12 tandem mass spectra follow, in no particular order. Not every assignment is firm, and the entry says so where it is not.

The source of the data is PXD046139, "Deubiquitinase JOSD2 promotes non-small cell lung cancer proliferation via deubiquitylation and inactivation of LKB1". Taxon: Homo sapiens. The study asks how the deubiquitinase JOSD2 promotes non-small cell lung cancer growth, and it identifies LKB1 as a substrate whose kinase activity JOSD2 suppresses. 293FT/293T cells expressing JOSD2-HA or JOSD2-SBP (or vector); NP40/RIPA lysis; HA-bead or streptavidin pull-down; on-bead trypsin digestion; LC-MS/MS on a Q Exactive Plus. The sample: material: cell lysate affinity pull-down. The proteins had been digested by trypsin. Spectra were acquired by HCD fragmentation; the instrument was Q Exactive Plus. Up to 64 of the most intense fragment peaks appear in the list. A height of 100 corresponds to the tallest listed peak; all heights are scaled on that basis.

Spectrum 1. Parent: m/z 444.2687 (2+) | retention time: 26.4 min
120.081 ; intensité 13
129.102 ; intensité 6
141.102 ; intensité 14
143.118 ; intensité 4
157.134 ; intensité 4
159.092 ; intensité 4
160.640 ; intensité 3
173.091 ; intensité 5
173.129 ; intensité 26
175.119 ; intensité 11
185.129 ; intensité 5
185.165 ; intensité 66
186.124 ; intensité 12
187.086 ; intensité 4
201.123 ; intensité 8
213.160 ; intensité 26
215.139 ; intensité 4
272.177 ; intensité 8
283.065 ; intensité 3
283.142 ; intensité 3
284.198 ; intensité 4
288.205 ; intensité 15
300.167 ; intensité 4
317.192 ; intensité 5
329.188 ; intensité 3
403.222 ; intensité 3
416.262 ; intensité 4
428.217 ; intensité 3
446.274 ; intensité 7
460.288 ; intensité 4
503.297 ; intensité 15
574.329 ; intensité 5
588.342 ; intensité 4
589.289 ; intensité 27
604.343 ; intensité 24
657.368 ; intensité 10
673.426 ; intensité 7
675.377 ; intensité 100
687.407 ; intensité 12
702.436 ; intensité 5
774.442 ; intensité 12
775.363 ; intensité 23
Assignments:
y(1) +R	175.119
y(3) +AA	317.192
y(4) +V	416.262
y(5) +S	503.297
y(6) +T	604.343
y(7) +A	675.377
y(8) +V	774.442
b(2) +LV	213.160
b(3) +A	284.198
y(3)-NH3	300.167
y(7)-H2O	657.368
y(7)-H2O^2+	329.188
a(2)	185.165
internal-AT	173.091
Top hit: LVATSVAAR
Estimated confidence: 99%
Mods: none

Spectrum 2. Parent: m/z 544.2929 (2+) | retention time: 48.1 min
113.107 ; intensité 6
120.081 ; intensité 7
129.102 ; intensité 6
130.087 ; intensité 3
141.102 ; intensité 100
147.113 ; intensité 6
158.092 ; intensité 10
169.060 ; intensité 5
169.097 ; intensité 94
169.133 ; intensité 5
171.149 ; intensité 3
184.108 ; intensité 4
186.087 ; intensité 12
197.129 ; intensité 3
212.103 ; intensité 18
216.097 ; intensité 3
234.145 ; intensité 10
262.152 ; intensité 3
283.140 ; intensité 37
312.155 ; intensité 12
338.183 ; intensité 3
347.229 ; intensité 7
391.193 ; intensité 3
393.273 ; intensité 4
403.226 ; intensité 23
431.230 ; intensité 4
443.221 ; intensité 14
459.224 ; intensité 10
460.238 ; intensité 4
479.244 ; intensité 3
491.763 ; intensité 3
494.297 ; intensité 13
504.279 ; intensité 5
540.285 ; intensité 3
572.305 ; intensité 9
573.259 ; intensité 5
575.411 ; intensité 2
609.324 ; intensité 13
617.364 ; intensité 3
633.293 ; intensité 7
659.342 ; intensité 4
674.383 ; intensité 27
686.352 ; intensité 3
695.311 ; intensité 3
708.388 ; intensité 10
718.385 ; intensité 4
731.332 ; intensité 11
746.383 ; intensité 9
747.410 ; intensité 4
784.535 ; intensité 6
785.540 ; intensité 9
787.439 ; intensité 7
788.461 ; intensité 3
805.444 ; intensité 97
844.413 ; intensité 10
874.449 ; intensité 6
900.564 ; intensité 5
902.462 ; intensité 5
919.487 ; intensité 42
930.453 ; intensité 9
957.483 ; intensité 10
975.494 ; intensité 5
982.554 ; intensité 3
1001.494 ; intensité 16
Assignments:
y(1) +K	147.113
y(2) +S	234.145
y(3) +L	347.229
y(4) +F	494.297
y(5) +D	609.324
y(6) +V	708.388
y(7) +P	805.444
y(7)^2+	403.226
y(8) +N	919.487
b(2) +[Delta:H(2)C(2)]-AA	169.097
b(3) +N	283.140
y(1)-H2O	129.102
y(1)-NH3	130.087
y(7)-H2O	787.439
y(8)-NH3	902.462
a(2)	141.102
internal-AN-CO	158.092
internal-PV-CO	169.133
internal-NP-CO	184.108
internal-AN	186.087
internal-PV	197.129
internal-NP	212.103
internal-PVD	312.155
internal-PVDF	459.224
internal-PVDFL	572.305
internal-PVDFLS	659.342
Imm-F	120.081
Top hit: [Delta:H(2)C(2)]-AANPVDFLSK
Estimated confidence: 85%
Mods: an acetaldehyde adduct on the N-terminus

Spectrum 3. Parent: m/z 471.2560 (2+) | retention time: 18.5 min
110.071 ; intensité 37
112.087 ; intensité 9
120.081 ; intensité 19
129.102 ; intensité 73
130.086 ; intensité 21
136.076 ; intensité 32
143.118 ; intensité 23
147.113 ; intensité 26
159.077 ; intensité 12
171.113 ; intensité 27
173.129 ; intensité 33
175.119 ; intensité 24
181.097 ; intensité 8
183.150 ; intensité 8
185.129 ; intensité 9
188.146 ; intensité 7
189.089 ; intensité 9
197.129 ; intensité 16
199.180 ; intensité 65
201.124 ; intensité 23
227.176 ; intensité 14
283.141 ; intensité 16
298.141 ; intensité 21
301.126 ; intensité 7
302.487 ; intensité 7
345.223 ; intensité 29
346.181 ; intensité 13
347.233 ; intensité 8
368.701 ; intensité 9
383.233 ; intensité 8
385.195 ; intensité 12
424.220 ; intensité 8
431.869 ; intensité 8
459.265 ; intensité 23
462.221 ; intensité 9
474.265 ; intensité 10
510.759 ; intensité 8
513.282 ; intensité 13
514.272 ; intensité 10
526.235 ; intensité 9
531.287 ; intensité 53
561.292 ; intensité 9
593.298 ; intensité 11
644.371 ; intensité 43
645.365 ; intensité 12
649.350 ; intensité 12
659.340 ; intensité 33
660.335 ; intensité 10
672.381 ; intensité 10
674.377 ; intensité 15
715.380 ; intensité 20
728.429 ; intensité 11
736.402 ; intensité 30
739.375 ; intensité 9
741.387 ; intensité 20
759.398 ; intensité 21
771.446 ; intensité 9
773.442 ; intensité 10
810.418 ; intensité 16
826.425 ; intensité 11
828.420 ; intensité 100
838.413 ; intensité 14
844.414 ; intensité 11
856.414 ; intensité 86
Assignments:
y(1) +R	175.119
y(3) +GI	345.223
y(4) +E	474.265
y(5) +G	531.287
y(6) +I	644.371
y(7) +D[Dehydrated]	741.387
y(8) +S	828.420
b(2) +LS	201.124
b(3) +D[Dehydrated]	298.141
y(5)-H2O	513.282
a(2)	173.129
Imm-R-NH3	112.087
Top hit: LSD[Dehydrated]IGEGIR
Estimated confidence: 80%
Close rivals: LS[Dehydrated]DIGEGIR [10%]
The peaks do not settle the modification site.

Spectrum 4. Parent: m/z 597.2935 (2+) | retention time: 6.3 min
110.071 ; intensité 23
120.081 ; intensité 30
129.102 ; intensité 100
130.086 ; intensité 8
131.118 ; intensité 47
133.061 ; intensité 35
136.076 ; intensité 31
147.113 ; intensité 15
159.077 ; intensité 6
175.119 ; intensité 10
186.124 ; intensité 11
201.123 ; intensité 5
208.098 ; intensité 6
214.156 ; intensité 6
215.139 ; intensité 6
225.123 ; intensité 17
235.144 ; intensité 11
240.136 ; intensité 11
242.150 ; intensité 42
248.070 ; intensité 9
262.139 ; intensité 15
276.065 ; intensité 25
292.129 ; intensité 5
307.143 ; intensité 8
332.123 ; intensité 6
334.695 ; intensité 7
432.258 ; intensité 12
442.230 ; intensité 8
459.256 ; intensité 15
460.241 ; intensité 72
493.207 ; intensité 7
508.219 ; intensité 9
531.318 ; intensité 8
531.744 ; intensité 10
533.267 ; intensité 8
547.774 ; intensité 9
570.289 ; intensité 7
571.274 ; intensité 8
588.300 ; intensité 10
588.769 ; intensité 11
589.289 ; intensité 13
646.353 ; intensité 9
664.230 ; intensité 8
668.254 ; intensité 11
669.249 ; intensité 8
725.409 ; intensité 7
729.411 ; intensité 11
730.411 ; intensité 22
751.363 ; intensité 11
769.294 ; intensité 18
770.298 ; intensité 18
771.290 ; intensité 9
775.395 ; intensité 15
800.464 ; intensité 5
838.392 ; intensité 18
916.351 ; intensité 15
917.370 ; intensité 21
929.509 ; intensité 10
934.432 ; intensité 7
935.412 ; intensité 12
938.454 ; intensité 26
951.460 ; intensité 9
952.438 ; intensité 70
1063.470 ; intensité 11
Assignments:
y(1) +K	147.113
y(2) +N[Deamidated]	262.139
y(4) +PT	460.241
y(5) +Q	588.300
y(6) +Y	751.363
y(7) +S	838.392
y(8) +N	952.438
b(2) +LQ	242.150
y(1)-H2O	129.102
y(1)-NH3	130.086
y(4)-H2O	442.230
y(5)-H2O	570.289
y(5)-NH3	571.274
y(8)-H2O	934.432
y(8)-NH3	935.412
y(9)-NH3	1063.470
y(9)-H2O^2+	531.744
b(2)-NH3	225.123
a(2)	214.156
internal-QNSY	493.207
Imm-Y	136.076
Top hit: LQNSYQPTN[Deamidated]K
Estimated confidence: 99%
Mods: deamidation on N9

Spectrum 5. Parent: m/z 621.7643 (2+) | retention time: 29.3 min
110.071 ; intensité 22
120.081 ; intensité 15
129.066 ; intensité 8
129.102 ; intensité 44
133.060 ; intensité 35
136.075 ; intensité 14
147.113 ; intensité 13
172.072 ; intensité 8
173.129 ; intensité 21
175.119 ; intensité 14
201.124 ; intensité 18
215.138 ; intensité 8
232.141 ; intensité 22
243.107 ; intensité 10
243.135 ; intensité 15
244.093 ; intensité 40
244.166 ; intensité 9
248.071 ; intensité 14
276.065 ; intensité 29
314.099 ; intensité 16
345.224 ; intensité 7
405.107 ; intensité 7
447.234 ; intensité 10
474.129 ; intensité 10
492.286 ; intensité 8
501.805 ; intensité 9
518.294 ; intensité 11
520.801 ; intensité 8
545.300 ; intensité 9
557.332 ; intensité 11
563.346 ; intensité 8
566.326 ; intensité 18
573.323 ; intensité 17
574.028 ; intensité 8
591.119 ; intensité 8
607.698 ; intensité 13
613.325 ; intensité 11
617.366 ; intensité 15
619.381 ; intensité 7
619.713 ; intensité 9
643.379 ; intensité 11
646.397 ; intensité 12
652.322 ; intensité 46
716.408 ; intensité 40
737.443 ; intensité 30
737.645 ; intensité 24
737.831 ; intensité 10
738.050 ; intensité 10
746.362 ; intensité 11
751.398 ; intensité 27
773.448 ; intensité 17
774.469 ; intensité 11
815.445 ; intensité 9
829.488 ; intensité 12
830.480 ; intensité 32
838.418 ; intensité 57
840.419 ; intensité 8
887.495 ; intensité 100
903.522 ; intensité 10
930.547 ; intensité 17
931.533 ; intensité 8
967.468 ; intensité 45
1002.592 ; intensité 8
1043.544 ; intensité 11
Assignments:
y(1) +R	175.119
y(2) +G	232.141
y(3) +I	345.224
y(4) +F	492.286
y(5) +C[Carbamidomethyl]	652.322
y(6) +V	751.398
y(7) +S	838.418
y(8) +E	967.468
b(2) +DC[Carbamidomethyl]	276.065
b(3) +E	405.107
b(4)-H2O	474.129
a(2)	248.071
Imm-F	120.081
Top hit: DC[Carbamidomethyl]ESVC[Carbamidomethyl]FIGR
Estimated confidence: 99%
Mods: carbamidomethylation on C2 and carbamidomethylation on C6

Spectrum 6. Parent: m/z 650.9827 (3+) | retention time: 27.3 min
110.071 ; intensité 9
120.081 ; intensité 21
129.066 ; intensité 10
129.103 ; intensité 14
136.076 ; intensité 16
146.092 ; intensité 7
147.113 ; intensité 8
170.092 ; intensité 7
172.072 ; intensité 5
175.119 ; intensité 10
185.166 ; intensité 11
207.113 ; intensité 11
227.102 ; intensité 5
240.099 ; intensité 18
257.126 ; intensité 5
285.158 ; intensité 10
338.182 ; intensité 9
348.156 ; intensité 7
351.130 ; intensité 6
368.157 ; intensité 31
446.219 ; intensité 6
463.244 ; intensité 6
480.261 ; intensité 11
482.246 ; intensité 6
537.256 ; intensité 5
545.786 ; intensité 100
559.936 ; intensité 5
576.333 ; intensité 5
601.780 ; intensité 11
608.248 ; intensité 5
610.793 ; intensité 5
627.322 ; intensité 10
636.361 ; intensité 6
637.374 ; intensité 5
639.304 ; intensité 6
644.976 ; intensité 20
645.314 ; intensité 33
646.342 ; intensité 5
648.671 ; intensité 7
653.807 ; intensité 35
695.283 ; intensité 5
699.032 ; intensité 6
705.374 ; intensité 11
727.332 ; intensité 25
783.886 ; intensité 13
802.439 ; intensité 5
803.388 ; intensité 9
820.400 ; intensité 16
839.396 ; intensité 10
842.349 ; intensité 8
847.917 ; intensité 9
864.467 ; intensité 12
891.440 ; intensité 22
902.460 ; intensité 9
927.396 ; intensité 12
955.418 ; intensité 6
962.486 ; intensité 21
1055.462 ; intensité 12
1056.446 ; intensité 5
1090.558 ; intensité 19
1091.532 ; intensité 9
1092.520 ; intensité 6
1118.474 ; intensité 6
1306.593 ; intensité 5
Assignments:
y(1) +R	175.119
y(3) +C[Carbamidomethyl]K	463.244
y(4) +I	576.333
y(5) +E	705.374
y(6) +D	820.400
y(7) +A	891.440
y(7)^2+	446.219
y(8) +A	962.486
y(9) +E	1091.532
y(11) +SQ	1306.593
y(11)^2+	653.807
y(12)^2+ +F	727.332
y(13)^2+ +L	783.886
y(14)^2+ +Q	847.917
b(2) +QQ	257.126
y(9)-H2O^2+	537.256
y(10)-NH3^2+	601.780
y(14)-NH3^2+	839.396
b(2)-NH3	240.099
b(3)-NH3	368.157
b(4)-H2O	480.261
b(5)-H2O	627.322
prec-H2O^3+	644.976
prec-NH3^3+	645.314
Imm-F	120.081
Top hit: QQQLFSQEAADEIC[Carbamidomethyl]KR
Estimated confidence: 99%
Mods: carbamidomethylation on C14

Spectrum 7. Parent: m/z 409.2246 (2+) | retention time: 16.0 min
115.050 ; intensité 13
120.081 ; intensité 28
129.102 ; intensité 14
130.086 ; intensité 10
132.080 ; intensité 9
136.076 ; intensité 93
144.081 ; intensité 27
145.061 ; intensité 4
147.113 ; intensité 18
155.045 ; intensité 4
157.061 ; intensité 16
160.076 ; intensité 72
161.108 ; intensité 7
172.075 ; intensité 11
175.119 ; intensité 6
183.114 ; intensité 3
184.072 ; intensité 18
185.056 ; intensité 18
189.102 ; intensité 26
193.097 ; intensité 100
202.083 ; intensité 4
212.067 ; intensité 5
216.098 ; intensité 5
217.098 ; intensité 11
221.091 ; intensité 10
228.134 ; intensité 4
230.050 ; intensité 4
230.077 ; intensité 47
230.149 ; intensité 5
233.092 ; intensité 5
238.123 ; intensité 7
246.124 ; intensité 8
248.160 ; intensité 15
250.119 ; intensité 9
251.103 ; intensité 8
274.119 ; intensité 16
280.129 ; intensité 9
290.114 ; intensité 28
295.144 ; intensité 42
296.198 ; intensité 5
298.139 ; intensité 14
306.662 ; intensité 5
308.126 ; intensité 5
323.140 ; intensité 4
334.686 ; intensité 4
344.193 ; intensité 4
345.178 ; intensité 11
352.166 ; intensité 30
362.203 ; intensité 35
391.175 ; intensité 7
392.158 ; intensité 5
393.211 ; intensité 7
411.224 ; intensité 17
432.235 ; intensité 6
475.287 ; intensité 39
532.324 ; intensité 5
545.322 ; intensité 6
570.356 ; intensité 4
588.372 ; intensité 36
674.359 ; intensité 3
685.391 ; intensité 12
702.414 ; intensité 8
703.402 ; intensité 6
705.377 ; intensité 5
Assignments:
y(1) +K	147.113
y(2) +T	248.160
y(3) +N	362.203
y(4) +L	475.287
y(5) +L	588.372
y(6) +N	702.414
b(2) +N[Deamidated]N	230.077
y(1)-H2O	129.102
y(1)-NH3	130.086
y(2)-H2O	230.149
y(3)-H2O	344.193
y(3)-NH3	345.178
y(5)-H2O	570.356
y(6)-NH3	685.391
b(2)-H2O	212.067
a(2)	202.083
Top hit: N[Deamidated]NLLNTK
Estimated confidence: 50%
Close rivals: NN[Deamidated]LLNTK [45%]
The peaks do not settle the modification site.

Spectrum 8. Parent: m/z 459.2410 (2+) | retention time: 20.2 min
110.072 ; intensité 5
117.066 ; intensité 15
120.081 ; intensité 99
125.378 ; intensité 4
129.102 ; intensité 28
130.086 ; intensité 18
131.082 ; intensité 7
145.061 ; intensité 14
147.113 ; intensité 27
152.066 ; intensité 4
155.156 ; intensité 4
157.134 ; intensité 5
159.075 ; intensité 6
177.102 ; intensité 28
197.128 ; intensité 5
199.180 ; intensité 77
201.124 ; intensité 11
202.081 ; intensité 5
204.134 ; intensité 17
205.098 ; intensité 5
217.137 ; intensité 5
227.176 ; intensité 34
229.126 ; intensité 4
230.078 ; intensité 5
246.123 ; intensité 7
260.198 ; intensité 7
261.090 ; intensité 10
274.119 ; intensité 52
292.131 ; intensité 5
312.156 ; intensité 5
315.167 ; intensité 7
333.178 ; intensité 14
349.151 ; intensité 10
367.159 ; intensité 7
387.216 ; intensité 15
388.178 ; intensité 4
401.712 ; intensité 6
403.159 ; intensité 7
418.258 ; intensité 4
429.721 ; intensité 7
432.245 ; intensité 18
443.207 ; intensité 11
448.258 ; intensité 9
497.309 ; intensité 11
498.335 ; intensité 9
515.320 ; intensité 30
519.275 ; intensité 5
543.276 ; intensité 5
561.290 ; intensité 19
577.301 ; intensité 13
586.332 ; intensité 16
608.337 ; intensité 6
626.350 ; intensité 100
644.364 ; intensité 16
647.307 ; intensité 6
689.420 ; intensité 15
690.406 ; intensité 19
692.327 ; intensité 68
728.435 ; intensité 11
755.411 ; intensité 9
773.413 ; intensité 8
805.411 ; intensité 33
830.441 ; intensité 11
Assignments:
y(1) +K	147.113
y(2) +L	260.198
y(4) +AS	418.258
y(5) +P	515.320
y(6) +E[Dehydrated]	626.350
y(7) +F	773.413
y(7)^2+	387.216
y(8) +G	830.441
b(2) +SG	145.061
b(3) +F	292.131
b(4) +E[Dehydrated]	403.159
y(1)-H2O	129.102
y(1)-NH3	130.086
y(4)-NH3^2+	201.124
y(5)-H2O	497.309
y(6)-H2O	608.337
y(7)-H2O	755.411
b(3)-H2O	274.119
a(2)	117.066
internal-AS-CO	131.082
internal-AS	159.075
internal-GF-CO	177.102
internal-GF	205.098
internal-E[Dehydrated]PAS	367.159
Imm-F	120.081
Top hit: SGFE[Dehydrated]PASLK
Estimated confidence: 85%
Mods: dehydration on E4

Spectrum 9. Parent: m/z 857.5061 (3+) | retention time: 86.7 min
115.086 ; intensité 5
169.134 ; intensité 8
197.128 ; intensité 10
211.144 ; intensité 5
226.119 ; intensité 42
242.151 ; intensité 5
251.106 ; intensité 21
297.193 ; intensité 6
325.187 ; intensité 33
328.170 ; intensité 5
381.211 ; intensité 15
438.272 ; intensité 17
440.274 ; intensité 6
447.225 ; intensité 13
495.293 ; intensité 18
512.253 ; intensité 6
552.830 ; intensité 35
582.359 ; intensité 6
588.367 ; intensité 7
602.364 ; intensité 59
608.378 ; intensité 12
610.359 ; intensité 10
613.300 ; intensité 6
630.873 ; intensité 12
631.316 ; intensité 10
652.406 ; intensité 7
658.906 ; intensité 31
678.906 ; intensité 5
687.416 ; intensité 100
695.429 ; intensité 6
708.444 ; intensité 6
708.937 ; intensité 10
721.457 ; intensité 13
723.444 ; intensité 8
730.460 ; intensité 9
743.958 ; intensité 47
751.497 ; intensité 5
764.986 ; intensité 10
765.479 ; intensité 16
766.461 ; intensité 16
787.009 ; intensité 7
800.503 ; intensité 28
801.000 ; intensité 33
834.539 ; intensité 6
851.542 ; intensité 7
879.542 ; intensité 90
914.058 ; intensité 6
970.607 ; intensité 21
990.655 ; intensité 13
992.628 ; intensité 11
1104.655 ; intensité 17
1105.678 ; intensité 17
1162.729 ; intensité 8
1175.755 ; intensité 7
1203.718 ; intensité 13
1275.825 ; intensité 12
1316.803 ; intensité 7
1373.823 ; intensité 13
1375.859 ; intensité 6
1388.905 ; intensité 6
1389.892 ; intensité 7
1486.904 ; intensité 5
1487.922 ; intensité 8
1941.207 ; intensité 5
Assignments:
y(6)	751.497
b(6)	695.429
b(7) +R	851.542
b(12)^2+	708.937
Top hit: IRRTPARPQLNLTPM[Oxidation]GLPRPIR as its M+1 isotope
Estimated confidence: 60%

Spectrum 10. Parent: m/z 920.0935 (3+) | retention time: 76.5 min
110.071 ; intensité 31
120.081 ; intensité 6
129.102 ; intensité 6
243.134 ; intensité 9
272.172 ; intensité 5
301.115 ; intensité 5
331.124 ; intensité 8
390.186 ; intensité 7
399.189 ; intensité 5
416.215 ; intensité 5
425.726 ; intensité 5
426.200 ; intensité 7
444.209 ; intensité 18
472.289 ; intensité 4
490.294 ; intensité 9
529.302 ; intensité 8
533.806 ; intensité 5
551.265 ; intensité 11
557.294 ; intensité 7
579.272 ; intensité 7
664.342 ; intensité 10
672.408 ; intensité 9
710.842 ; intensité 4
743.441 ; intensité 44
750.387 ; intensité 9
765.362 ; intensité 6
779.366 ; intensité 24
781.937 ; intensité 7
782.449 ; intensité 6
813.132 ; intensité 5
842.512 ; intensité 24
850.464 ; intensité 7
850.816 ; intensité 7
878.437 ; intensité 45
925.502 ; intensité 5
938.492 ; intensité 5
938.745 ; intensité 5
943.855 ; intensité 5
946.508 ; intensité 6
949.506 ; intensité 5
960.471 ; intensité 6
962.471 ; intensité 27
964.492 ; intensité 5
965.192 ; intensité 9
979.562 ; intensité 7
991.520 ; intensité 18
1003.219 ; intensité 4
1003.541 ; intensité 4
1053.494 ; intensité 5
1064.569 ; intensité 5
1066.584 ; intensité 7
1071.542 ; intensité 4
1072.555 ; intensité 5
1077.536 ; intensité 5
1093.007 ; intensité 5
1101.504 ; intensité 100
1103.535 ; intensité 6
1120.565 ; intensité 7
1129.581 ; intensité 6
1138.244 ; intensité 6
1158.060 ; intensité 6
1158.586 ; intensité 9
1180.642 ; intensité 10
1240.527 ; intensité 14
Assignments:
y(8)	750.387
y(10) +PD	962.471
y(20)^2+	1101.504
y(21)^2+ +I	1158.060
b(4)	331.124
b(5) +L	444.209
b(6) +I	557.294
b(5)-H2O	426.200
a(5)	416.215
a(6)	529.302
Imm-F	120.081
Top hit: ASGDLIPWTVSEQFQDPDFGGLSGGR + a sodium ion in place of a proton (+21.982 Da) (site open)
Estimated confidence: 40%

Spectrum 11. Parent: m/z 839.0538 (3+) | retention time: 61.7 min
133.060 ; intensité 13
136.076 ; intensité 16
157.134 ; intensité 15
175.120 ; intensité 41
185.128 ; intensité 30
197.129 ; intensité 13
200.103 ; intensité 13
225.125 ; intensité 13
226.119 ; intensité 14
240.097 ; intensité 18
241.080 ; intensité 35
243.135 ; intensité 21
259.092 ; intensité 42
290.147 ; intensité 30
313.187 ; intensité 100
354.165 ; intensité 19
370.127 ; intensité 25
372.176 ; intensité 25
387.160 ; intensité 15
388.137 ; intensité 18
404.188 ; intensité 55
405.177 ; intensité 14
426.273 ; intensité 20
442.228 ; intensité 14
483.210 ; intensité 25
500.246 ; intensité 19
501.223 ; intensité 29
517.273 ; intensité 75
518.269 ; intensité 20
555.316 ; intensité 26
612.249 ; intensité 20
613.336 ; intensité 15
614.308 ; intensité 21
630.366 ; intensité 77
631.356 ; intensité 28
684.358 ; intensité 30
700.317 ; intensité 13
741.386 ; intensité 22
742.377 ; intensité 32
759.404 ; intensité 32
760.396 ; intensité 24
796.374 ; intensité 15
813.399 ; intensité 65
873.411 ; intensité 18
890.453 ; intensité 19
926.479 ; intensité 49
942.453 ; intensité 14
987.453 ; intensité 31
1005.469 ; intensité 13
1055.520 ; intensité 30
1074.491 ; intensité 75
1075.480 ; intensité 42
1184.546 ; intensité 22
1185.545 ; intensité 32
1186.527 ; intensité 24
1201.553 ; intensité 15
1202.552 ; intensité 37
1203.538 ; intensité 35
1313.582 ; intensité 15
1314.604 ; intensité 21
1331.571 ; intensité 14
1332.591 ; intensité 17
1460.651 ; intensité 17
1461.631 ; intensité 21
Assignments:
y(1) +R	175.120
y(2) +D	290.147
y(3) +N	404.188
y(4) +L	517.273
y(5) +L	630.366
y(6) +E	759.404
y(7) +M	890.453
y(8) +N[Ammonia-loss]	987.453
y(9) +S	1074.491
y(10) +Q	1202.552
y(11) +E	1331.571
y(12) +E	1460.651
y(20)^2+	1201.553
b(2) +IA	185.128
b(3) +Q	313.187
b(4) +L	426.273
b(5) +E	555.316
b(6) +E	684.358
b(7) +E	813.399
b(8) +L	926.479
b(9) +E	1055.520
b(10) +E	1184.546
y(3)-NH3	387.160
y(4)-NH3	500.246
y(5)-NH3	613.336
y(6)-H2O	741.386
y(6)-NH3	742.377
y(7)-NH3	873.411
y(11)-H2O	1313.582
b(7)-NH3	796.374
a(2)	157.134
internal-AQ	200.103
internal-LE-H2O	225.125
internal-LE	243.135
internal-EE	259.092
internal-LEE-H2O	354.165
internal-EEE-H2O	370.127
internal-LEE	372.176
internal-EEE	388.137
internal-AQLE	442.228
internal-LEEE	501.223
b(10) 13C	1185.545
Top hit: IAQLEEELEEEQSN[Ammonia-loss]MELLNDR
Estimated confidence: 70%

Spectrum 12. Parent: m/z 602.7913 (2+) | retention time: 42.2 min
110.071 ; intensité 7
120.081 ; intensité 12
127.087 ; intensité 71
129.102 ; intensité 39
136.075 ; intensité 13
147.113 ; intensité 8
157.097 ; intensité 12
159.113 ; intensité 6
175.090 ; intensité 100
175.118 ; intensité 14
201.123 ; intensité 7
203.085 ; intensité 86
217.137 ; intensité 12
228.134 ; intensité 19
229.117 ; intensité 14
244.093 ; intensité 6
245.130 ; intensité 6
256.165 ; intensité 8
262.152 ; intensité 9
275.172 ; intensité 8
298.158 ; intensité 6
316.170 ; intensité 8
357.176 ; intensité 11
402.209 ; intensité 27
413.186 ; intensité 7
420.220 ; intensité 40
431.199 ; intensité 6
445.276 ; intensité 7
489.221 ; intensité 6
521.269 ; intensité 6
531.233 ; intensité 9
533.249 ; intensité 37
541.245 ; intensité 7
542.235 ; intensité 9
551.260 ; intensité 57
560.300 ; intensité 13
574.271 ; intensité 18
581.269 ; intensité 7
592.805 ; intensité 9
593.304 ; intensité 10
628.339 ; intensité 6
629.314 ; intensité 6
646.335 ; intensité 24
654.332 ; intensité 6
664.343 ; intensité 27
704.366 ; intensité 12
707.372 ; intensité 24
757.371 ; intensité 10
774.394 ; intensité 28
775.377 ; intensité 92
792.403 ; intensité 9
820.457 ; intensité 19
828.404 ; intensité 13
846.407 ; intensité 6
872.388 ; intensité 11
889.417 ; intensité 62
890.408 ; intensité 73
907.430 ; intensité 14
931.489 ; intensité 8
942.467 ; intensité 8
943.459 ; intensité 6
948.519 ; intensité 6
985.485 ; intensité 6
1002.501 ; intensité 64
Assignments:
y(1) +R	175.118
y(2) +S	262.152
y(4) +GT	420.220
y(5) +M	551.260
y(6) +L	664.343
y(7) +Q	792.403
y(8) +D[Dehydrated]	889.417
y(9) +L	1002.501
b(2) +AM	203.085
b(3) +L	316.170
b(4) +D[Dehydrated]	413.186
b(5) +Q	541.245
b(6) +L	654.332
y(4)-H2O	402.209
y(5)-H2O	533.249
y(6)-H2O	646.335
y(7)-H2O	774.394
y(7)-NH3	775.377
y(8)-NH3	872.388
y(9)-NH3	985.485
b(3)-H2O	298.158
a(2)	175.090
internal-ML-CO	217.137
internal-ML	245.130
Top hit: AMLD[Dehydrated]QLMGTSR
Estimated confidence: 75%
Close rivals: AMLDQLMGT[Dehydrated]SR [10%]
The peaks do not settle the modification site.